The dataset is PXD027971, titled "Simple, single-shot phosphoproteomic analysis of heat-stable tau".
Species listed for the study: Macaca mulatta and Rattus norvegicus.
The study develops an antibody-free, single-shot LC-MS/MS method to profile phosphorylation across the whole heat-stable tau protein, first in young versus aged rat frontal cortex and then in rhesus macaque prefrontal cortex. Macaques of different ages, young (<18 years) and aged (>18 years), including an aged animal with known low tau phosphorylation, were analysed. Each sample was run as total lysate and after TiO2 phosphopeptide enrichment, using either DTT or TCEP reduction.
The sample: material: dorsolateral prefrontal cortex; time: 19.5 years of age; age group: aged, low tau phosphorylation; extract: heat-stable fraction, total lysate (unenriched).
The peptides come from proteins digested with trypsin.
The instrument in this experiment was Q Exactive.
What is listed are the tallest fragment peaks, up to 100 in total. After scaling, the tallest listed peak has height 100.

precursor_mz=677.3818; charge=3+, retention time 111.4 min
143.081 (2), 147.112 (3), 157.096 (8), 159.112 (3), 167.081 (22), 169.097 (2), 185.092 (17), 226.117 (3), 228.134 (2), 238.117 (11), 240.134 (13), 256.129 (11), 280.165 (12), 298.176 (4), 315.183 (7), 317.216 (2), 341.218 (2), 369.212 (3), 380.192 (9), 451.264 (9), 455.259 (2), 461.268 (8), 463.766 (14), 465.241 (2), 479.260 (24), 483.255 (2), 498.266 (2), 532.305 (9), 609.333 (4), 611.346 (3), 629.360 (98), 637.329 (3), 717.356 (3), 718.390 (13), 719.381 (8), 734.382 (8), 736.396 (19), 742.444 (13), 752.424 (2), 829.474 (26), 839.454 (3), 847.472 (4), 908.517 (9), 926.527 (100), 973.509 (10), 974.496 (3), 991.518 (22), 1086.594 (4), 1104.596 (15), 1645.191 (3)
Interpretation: EKPPANVPSALPSLPAGSGLK
Chance of being right: 0.99
PTMs: none
Chemical formula: C91H152N24O28
Calculated mass: 2029.1208 Da
Error: +1.4 ppm
Explained intensity: 91%
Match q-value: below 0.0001
Precursor neutral mass: 2029.124 Da
Residues the ladder does not order: E1-N6, P8-A10, G17-S18, G19-L20
Ion assignments:
147.112	y_1
157.096	int PS-28
159.112	y_3^2
167.081	int PS-18
169.097	b_3-18^2
185.092	int PS
226.117	int PAG
238.117	int PSA-18
240.134	b_2-18
256.129	int PSA
280.165	int LPS-18
298.176	int LPS
315.183	y_7^2
317.216	y_3
369.212	int PSAL
380.192	int PPAN
455.259	y_10-17^2
461.268	y_5
463.766	y_10^2
479.260	int PPANV
483.255	int PAGSGL
532.305	y_6
609.333	a_6
611.346	y_7-18
629.360	y_7
637.329	b_6
718.390	b_7-18
736.396	b_7
742.444	y_8
829.474	y_9
908.517	y_10-18
926.527	y_10
973.509	b_10-18
974.496	b_10-17
991.518	b_10
1086.594	b_11-18
1104.596	b_11